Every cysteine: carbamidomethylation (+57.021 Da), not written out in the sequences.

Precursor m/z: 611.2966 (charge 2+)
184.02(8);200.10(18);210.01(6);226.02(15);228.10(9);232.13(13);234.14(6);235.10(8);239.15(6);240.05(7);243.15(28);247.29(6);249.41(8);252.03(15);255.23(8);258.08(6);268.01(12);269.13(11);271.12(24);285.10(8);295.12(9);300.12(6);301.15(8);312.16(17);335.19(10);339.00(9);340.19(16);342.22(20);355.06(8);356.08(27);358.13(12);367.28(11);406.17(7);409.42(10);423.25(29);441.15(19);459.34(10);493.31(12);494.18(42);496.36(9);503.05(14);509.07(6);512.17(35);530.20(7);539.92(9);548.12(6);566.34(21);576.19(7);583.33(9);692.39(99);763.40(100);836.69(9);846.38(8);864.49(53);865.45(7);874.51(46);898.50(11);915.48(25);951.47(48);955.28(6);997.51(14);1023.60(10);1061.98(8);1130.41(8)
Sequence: AGAASTAPEMTSK
Confidence in the match: 0.99
Mods: none | Formula: C49H84N14O20S | Calculated mass: 1220.5707 Da | Explained intensity: 46% | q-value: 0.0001 | From protein: Uncharacterized protein (CGC20_5970, A0A504XAJ6) | Species: Leishmania donovani | Neutral mass: 1220.579 Da
Matched peaks: 200.10 is b3, 234.14 is y2, 243.15 is a4, 271.12 is b4, 335.19 is y3, 340.19 is b5-H2O, 358.13 is b5, 441.15 is b6-H2O, 459.34 is b6, 512.17 is y10++ or b7-H2O, 530.20 is b7, 692.39 is y6, 763.40 is y7, 846.38 is y8-H2O, 864.49 is y8, 865.45 is y8 isotope, 951.47 is y9

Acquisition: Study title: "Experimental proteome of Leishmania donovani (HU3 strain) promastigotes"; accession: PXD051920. Organism: Leishmania donovani. Sample details: strain: HU3; material: promastigote cells; time: mid-logarithmic growth phase; medium: RPMI with 10% fetal bovine serum and hemin. The protease here was trypsin. Acquired on LTQ Orbitrap Velos. Expect fragment mass errors of up to 0.5 m/z.